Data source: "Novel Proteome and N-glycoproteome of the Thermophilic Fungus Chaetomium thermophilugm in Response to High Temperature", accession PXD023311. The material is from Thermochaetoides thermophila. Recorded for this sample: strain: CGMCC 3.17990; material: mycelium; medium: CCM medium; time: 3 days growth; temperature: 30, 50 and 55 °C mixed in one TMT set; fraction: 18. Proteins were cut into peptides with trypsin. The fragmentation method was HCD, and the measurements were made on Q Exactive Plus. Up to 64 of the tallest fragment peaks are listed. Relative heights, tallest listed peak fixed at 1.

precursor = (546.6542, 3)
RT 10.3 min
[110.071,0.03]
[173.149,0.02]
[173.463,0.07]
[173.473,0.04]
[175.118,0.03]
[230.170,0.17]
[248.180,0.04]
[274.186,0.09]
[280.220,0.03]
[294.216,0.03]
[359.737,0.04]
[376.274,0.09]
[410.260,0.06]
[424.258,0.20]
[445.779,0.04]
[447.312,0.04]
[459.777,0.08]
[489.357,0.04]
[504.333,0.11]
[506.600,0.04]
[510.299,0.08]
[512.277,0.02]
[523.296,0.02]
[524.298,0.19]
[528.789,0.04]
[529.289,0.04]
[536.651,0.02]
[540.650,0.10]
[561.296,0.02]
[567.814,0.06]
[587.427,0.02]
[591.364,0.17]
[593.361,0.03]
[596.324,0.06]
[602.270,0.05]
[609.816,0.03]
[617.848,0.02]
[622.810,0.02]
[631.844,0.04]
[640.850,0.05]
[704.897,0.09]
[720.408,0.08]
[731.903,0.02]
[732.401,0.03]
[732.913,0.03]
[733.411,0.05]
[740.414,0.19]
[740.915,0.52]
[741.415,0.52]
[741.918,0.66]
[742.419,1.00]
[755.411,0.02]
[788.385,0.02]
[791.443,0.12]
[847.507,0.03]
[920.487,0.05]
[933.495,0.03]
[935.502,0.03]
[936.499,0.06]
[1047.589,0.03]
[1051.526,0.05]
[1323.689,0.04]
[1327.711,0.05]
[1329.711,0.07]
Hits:
1. [TMT6plex]-K[TMT6plex]MEAESGAK[TMT6plex]	very strong
Elemental formula: C62[13C]12H127N14[15N]3O21S; Mass error: -1.2 ppm; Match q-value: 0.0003; Organism: Chaetomium thermophilum; Measured neutral mass: 1636.941 Da
Identified fragments: {"b3++": 424.258, "b5++": 524.298, "y4": 591.364, "cleaved tag": 230.170, "y6": 791.443, "y3": 504.333, "p-H2O+++": 540.650, "y1": 376.274, "y5": 720.408, "b4++": 459.777, "b6++": 567.814, "b7++": 596.324, "y8": 1051.526, "y7": 920.487, "b8++": 631.844, "b2++": 359.737, "y2": 447.312, "b5": 1047.589, "b3": 847.507, "b1++": 294.216, "b1": 587.427}